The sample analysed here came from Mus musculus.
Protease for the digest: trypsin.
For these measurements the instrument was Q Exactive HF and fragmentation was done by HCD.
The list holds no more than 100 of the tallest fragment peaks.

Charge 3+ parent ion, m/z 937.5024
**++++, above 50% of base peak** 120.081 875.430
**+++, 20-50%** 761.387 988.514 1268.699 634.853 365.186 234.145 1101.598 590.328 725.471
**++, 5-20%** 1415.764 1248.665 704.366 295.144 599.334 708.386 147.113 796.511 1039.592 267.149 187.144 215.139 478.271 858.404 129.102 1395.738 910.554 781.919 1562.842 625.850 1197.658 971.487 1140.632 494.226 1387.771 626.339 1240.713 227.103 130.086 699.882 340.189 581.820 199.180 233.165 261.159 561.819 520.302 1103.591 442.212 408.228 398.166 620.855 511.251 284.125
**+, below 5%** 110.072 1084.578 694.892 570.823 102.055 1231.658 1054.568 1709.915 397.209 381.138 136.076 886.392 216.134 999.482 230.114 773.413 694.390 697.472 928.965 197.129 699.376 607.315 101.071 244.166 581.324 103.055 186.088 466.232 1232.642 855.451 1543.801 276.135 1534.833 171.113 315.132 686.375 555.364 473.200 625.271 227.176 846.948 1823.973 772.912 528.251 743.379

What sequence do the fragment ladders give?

Precursor neutral mass is 2809.485 Da (m/z 937.5024, charge state 3+).

The y ions, taken from the C-terminus, build up from water plus a proton (19.018):
y1 147.113: +128.095 = K
y2 234.145: +87.032 = S
y3 365.186: +131.041 = M
y4 478.271: +113.085 = L/I
y5 607.315: +129.044 = E
y6 704.366: +97.051 = P
y7 761.387: +57.021 = G
y8 875.430: +114.043 = N
y9 988.514: +113.084 = L/I
y10 1101.598: +113.084 = L/I
y11 1248.665: +147.067 = F
y12 1395.738: +147.073 = F
Delta mass, final y ion to intact peptide (MH+): 1414.75 = an unread stretch

The b ions, taken from the N-terminus, build up from a proton (1.007):
b2 215.139: +214.132 = a gap consistent with L/I + T
b 555.364: +340.225 = an unread stretch
b 725.471: +170.107 = a gap consistent with A + V, or G + L/I
b 796.511: +71.040 = A
b 910.554: +114.043 = N
b 1039.592: +129.038 = E
b 1140.632: +101.040 = T
b 1197.658: +57.026 = G
b 1268.699: +71.041 = A
b 1415.764: +147.065 = F
b 1562.842: +147.078 = F
b 1709.915: +147.073 = F

These singly charged ions give only part of the sequence: [214.132][340.225][170.107]ANETGAFFFLLNGPELMSK. Leu and Ile weigh the same, so both are written L.

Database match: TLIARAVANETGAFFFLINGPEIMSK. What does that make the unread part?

Gap 214.132 -> TL (214.132)
Gap 340.225 -> IAR (340.222)
Gap 170.107 -> AV (170.106)
Peptide mass: 2809.484 Da (calculated).

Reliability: almost certain, 99%
Peaks accounted for: 147.11 (y1); 234.15 (y2); 365.19 (y3); 478.27 (y4); 607.32 (y5); 704.37 (y6); 761.39 (y7); 875.43 (y8); 988.51 (y9); 1101.60 (y10); 1248.67 (y11); 1395.74 (y12); 215.14 (b2); 555.36 (b5); 725.47 (b7); 796.51 (b8); 910.55 (b9); 1039.59 (b10); 520.30 (b10^2+); 1140.63 (b11); 570.82 (b11^2+); 1197.66 (b12); 599.33 (b12^2+); 1268.70 (b13); 634.85 (b13^2+); 1415.76 (b14); 708.39 (b14^2+); 1562.84 (b15); 781.92 (b15^2+); 1709.92 (b16); 855.45 (b16^2+); 129.10 (y1-18); 130.09 (y1-17); 216.13 (y2-18); 743.38 (y7-18); 858.40 (y8-17); 971.49 (y9-17); 1084.58 (y10-17); 999.48 (y18-17^2+); 197.13 (b2-18); 561.82 (b11-18^2+); 590.33 (b12-18^2+); 625.85 (b13-18^2+); 626.34 (b13-17^2+); 699.38 (b14-18^2+); 772.91 (b15-18^2+); 773.41 (b15-17^2+); 846.95 (b16-17^2+); 187.14 (a2); 697.47 (a7); 1387.77 (a14); 1534.83 (a15); 171.11 (int. AV); 186.09 (int. AN); 199.18 (int. LI-28); 227.10 (int. PE); 227.18 (int. LI); 230.11 (int. TGA); 233.17 (int. FL-28); 261.16 (int. FL); 267.15 (int. FF-28); 276.14 (int. GAF); 284.13 (int. GPE); 295.14 (int. FF); 315.13 (int. ANE); 340.19 (int. PEI); 397.21 (int. GPEI); 398.17 (int. NGPE); 408.23 (int. FFL); 442.21 (int. FFF); 102.06 (imm. E); 120.08 (imm. F); 699.88 (b14-18^2+ iso1)